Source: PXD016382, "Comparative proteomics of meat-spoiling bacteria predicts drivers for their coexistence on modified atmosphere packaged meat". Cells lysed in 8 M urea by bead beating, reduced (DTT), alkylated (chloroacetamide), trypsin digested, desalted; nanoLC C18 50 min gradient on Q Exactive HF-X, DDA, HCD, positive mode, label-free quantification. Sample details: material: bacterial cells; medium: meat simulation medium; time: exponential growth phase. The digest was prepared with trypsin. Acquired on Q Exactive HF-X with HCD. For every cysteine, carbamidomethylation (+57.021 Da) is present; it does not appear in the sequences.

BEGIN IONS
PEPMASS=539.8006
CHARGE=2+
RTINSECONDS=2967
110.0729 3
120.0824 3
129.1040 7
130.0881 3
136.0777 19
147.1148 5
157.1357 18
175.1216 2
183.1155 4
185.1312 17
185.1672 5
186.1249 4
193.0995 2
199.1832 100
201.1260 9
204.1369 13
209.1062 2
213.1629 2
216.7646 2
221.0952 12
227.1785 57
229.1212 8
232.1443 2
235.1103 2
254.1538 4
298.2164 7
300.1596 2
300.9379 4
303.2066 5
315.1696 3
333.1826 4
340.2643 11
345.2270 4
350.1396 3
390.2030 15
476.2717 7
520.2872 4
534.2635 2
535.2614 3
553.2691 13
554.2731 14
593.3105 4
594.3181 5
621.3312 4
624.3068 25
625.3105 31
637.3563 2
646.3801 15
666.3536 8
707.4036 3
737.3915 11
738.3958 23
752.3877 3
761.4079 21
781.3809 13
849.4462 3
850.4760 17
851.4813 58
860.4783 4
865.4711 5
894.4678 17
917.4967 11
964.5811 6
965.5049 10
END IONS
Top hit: LALDSFEGVK
ID confidence: highly likely
Other possibilities: n/a
Modifications: none
Chemical formula: C49H79N11O16
Bond coverage: 6 of 9
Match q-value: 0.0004
Measured neutral mass: 1077.587 Da
Matched peaks:
imm(F) 120.0824
y1-H2O 129.1040
y1-NH3 130.0881
y1 147.1148
a2 157.1357
b2 185.1312
b3 298.2164
y3 303.2066
y6 666.3536
y7 781.3809
y8 894.4678
y9 965.5049
Probably co-isolated: IILIAYGEGK [z=2] - y2 204.1369, b2 227.1785, y3 333.1826, b3 340.2643, y4 390.2030, y5 553.2691, y6 624.3068, y7 737.3915, y8 850.4760